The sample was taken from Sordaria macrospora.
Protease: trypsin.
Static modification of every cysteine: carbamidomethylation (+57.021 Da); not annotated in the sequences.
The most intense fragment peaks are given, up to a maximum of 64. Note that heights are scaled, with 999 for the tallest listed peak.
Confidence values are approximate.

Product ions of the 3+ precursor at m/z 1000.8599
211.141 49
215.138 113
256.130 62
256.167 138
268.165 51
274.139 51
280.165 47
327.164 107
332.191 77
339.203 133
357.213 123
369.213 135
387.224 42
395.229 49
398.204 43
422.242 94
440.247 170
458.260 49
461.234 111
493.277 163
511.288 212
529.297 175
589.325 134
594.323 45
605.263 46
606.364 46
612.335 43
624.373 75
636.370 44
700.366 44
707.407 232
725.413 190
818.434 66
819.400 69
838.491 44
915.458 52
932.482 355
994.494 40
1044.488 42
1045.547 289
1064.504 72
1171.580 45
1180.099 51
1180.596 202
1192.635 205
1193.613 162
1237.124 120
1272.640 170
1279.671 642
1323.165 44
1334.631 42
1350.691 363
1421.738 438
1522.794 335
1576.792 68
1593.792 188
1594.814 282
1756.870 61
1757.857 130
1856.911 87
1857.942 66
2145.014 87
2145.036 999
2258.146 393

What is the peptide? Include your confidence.
AALTTALTLGTETYATAASFLNTQKENAK
ID confidence: confident, 99%

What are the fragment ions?
332.191 (y3), 461.234 (y4), 589.325 (y5), 818.434 (y7), 932.482 (y8), 1045.547 (y9), 1192.635 (y10), 1279.671 (y11), 1350.691 (y12), 1421.738 (y13), 1522.794 (y14), 1593.792 (y15), 1756.870 (y16), 1857.942 (y17), 2145.036 (y20), 2258.146 (y21), 1180.099 (y22++), 256.167 (b3), 357.213 (b4), 458.260 (b5), 529.297 (b6), 700.366 (y6-NH3), 915.458 (y8-NH3), 1576.792 (y15-NH3), 1064.504 (y20-NH3++), 1171.580 (y22-NH3++), 339.203 (b4-H2O), 440.247 (b5-H2O), 511.288 (b6-H2O), 624.373 (b7-H2O), 725.413 (b8-H2O), 838.491 (b9-H2O), 215.138 (internal LT), 256.130 (internal TTA-H2O), 274.139 (internal TTA), 387.224 (internal ALTT)

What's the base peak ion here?
m/z 2145.036 corresponds to y20, i.e. the last 20 residues (GTETYATAASFLNTQKENAK), charge 1+.

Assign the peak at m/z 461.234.
The signal at m/z 461.234 corresponds to y4, namely the last 4 residues (ENAK), charge 1+.

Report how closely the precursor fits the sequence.
Theory gives m/z 1000.8557; the error is then +4.2 ppm.

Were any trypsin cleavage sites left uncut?
Uncut after K25; total 1.